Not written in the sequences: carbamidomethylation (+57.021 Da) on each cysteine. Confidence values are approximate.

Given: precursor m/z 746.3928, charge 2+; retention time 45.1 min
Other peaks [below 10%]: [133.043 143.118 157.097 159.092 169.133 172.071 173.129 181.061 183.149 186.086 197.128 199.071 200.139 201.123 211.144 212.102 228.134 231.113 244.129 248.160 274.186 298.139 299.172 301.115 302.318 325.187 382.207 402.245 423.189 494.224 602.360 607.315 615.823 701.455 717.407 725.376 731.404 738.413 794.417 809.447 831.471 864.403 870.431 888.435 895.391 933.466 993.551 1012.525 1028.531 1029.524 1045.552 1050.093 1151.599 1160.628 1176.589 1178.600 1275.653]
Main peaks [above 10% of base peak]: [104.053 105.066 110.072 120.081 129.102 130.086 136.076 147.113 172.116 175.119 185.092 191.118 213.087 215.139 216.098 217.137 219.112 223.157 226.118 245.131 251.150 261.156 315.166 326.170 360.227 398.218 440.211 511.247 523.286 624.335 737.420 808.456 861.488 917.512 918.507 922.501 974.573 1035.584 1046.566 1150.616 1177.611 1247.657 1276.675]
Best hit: MLPDINALTYVNK (prob. 90%)
Elemental formula: C67H110N16O20S
Monoisotopic mass: 1490.7803 Da
Explained intensity: 39%
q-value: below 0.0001
Precursor neutral mass: 1490.771 Da
Labelled peaks: immonium M 104.053, y1-H2O 129.102, y1-NH3 130.086, immonium Y 136.076, y1 147.113, a2 217.137, y2-NH3 244.129, b2 245.131, y2 261.156, int. INA 299.172, int. LPD 326.170, y3 360.227, int. PDIN 440.211, int. PDINA 511.247, y4 523.286, y5-NH3 607.315, y11-NH3++ 615.823, y5 624.335, y6 737.420, y7 808.456, y8 922.501, y9 1035.584, y10 1150.616, y11 1247.657

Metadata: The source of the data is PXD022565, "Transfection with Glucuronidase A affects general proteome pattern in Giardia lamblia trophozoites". Species of origin: Giardia duodenalis assemblage B. Sample conditions: strain: WBC6; material: trophozoites; genotype: wild type (untransfected); medium: modified TYI-S-33. The peptides come from proteins digested with trypsin. The instrument in this experiment was Q Exactive HF; ions were fragmented by HCD.